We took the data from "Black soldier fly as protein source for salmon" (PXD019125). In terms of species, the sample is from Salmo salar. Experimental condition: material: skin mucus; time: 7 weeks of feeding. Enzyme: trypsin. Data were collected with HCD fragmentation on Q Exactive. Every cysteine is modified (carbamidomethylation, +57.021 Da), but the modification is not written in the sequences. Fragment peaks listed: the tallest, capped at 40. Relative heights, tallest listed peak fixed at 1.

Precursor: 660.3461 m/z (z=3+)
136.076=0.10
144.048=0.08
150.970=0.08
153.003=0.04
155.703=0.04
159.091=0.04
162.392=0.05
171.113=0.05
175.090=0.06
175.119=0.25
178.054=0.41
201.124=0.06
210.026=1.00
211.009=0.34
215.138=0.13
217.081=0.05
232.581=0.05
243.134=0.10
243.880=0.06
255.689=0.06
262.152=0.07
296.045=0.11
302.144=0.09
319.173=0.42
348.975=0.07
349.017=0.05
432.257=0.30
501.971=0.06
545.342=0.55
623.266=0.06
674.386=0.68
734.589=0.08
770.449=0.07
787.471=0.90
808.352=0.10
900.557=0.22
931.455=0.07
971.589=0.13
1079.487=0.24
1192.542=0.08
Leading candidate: AMKGFGTDEAAIIEILGSR
Estimated confidence: 99%
Could also be: -
Mods: none; Chemical formula: C86H143N23O28S; Calculated monoisotopic mass: 1978.0194 Da; Mass error: -1.5 ppm; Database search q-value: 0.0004; Residues whose order the peaks leave open: A1-A10
Peak labels: LG internal (171.113), a2 (175.090), y1 (175.119), IE-CO internal (215.138), TD internal (217.081), IE internal (243.134), y2 (262.152), y3-NH3 (302.144), y3 (319.173), y4 (432.257), y5 (545.342), y6 (674.386), y7-NH3 (770.449), y7 (787.471), y8 (900.557), y9 (971.589), b11 (1079.487)